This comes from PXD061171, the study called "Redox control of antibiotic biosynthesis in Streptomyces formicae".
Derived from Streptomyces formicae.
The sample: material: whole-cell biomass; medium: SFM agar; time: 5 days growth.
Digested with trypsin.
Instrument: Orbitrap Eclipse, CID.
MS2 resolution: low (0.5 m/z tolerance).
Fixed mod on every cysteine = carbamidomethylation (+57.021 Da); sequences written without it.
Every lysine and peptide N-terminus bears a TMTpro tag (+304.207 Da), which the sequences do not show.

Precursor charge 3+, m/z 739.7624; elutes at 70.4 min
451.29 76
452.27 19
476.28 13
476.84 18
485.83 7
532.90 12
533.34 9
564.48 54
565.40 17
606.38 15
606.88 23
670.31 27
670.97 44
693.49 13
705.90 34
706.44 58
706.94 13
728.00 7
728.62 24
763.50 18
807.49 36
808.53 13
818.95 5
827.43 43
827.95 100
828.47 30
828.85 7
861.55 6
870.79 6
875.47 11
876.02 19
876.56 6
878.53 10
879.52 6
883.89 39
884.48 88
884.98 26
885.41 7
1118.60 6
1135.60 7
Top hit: IHEIATIEQANEIK 99%
Mods: only the fixed ones
Calculated mass: 2216.2662 Da
Precursor error: -0.4 ppm
Bond coverage: 7 of 13
Measured neutral mass: 2216.265 Da
Order not fixed by the main ion series: I1-I7
Marked peaks:
451.29	y(1)
452.27	y(1) M+1
532.90	b(7)-18^2
564.48	y(2)
565.40	y(2) M+1
606.38	b(8)^2
670.31	b(9)^2
693.49	y(3)
705.90	b(10)^2
807.49	y(4)
808.53	y(4) M+1
827.43	b(12)^2
861.55	y(5)-17
875.47	b(13)-17^2 or b(13)-18^2
878.53	y(5)
879.52	y(5) M+1
884.48	b(13)^2
1118.60	y(7)-17
1135.60	y(7)